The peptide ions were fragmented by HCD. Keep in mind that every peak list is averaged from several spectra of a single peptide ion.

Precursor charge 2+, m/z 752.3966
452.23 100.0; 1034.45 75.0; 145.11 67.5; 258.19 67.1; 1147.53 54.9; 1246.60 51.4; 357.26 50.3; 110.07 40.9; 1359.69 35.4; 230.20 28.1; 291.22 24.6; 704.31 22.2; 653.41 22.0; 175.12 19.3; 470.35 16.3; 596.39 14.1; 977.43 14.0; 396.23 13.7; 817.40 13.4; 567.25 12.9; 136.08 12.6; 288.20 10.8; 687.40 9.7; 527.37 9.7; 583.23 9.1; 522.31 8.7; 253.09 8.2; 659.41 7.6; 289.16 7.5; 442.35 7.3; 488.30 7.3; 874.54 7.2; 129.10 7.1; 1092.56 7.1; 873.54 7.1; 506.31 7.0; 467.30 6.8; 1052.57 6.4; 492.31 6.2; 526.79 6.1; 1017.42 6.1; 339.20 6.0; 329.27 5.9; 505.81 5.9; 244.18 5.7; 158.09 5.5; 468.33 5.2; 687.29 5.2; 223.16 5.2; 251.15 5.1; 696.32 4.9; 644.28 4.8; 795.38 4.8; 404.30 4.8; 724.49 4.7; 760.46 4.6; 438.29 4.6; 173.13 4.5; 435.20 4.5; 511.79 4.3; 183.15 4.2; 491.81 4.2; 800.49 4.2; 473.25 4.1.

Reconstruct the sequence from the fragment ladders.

Given a precursor m/z of 752.3966 and a charge of 2+, the neutral mass equals 1502.779 Da.

The y ions, taken from the C-terminus, build up from water plus a proton (19.018):
y1 175.12: +156.10 = R
y 289.16: +114.04 = maybe N, or G + G
y 452.23: +163.07 = Y
y 567.25: +115.02 = D
y 704.31: +137.06 = H
y 817.40: +113.09 = L/I
y 977.43: +160.03 = possibly C + G
y 1034.45: +57.02 = G
y 1147.53: +113.08 = L/I
y 1246.60: +99.07 = V
Mass difference, last y ion to MH+: 257.19 = L/I with the terminal +144.10

b ladder from the N-terminus, baseline proton = 1.007:
b1 258.19: +257.18 = L/I with the terminal +144.10
b2 357.26: +99.07 = V
b3 470.35: +113.09 = L/I
b4 527.37: +57.02 = G
b 687.40: +160.03 = possibly C + G
b 800.49: +113.09 = L/I
b 1052.57: +252.08 = possibly D + H

That gives (itraq4)-LVLG[160.03 Da]LHDY[114.04 Da]R; these steps do not settle the rest. Read L as L or I.

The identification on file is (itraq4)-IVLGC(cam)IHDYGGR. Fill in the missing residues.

C(cam) accounts for the 160.03 gap (calc. 160.031).
GG accounts for the 114.04 gap (calc. 114.043).
Total: 1502.779 Da calculated, 1502.779 Da from the precursor.

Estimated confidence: very strong
Assignments:
y4 452.23
y9 1034.45
cleaved tag 145.11
b1 258.19
y10 1147.53
y11 1246.60
b2 357.26
imm(H) 110.07
a1 230.20
y6 704.31
y1 175.12
b3 470.35
y8 977.43
y7 817.40
y5 567.25
imm(Y) 136.08
b5 687.40
b4 527.37
int. HD 253.09
a5 659.41
y3 289.16
a3 442.35
b8 1052.57
b8²⁺ 526.79
y9-NH3 1017.42
a2 329.27
y1-NH3 158.09
y6-NH3 687.29
int. IH-CO 223.16
int. IH 251.15
y4-NH3 435.20
b6 800.49